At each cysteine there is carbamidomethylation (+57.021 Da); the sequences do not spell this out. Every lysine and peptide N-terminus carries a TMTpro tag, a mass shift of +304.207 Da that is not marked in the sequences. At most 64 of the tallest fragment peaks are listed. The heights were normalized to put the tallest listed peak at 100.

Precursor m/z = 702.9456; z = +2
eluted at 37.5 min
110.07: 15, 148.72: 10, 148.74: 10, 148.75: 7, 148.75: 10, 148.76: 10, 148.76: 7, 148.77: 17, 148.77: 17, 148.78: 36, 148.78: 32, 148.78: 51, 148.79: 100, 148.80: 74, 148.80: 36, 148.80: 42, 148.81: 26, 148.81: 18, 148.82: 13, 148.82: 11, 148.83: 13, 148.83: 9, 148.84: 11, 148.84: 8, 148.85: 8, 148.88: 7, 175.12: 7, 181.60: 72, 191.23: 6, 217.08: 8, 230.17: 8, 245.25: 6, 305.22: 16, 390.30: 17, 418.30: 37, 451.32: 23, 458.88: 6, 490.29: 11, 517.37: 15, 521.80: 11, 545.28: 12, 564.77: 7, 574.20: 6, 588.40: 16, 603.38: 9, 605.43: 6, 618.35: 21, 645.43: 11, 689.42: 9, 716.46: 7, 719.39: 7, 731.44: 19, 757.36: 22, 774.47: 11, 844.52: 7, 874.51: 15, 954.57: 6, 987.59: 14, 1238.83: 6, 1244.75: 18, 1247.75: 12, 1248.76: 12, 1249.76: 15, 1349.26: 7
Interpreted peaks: 110.07 (imm(H)), 305.22 (tag ion), 390.30 (a1), 418.30 (b1), 451.32 (y1), 588.40 (b3), 689.42 (y3), 716.46 (b4), 874.51 (y5), 954.57 (b6), 987.59 (y6)
Proposed peptides:
1. ILGQTHK 0.90
Theoretical neutral mass: 1403.8746 Da; Mass error: +1.5 ppm; Cleavages seen: 5 of 6; Measured neutral mass: 1403.877 Da

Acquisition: The sample material stems from Mus musculus. Sample details: material: liver; mixed channels: liver from 8 mouse strains (129S1/SvImJ, A/J, C57BL/6J, CAST/EiJ, NOD/ShiLtJ, NZO/HlLtJ, PWK/PhJ, WSB/EiJ). The protein sample was treated with trypsin for digestion. Spectra were recorded on Orbitrap Eclipse using HCD fragmentation.